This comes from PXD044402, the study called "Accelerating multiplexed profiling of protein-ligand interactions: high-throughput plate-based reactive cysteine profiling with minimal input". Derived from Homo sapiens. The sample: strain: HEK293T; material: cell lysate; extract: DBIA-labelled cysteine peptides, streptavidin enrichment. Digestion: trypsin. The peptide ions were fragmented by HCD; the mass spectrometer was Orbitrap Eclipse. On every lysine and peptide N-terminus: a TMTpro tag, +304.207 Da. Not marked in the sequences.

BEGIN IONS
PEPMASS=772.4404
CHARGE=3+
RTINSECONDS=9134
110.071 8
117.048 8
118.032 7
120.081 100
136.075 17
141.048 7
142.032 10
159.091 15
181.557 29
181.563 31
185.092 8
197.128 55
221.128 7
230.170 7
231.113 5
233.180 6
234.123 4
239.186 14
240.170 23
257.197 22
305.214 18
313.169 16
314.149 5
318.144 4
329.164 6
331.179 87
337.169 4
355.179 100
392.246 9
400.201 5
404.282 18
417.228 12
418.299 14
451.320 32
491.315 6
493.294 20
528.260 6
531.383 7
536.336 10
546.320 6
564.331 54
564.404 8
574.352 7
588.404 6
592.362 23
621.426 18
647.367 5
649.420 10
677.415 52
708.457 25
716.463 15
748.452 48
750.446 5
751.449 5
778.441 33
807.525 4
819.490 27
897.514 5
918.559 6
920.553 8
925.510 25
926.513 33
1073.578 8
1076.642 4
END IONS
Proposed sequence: VSTWFFTTFSVSGLK [secure]
Molecular formula: C99[13C]14H169N19[15N]4O28; Monoisotopic mass: 2314.2859 Da; Precursor mass error: +5.8 ppm; Matched intensity: 28%; Backbone bonds with an ion: 10 of 14; Protein match: Ganglioside-induced differentiation-associated protein 2 (GDAP2, Q9NXN4); Location: 435-449; Taxon: Homo sapiens; Neutral mass: 2314.299 Da; Order not fixed by the main ion series: F6-S10
Assignments:
m/z 451.320: y_1
m/z 564.404: y_2
m/z 621.426: y_3
m/z 708.457: y_4
m/z 807.525: y_5
m/z 404.282: b_1
m/z 491.315: b_2
m/z 592.362: b_3
m/z 778.441: b_4
m/z 925.510: b_5
m/z 574.352: b_3-H2O
m/z 750.446: a_4
m/z 897.514: a_5
m/z 120.081: Imm-F
m/z 159.091: Imm-W
m/z 305.214: whole tag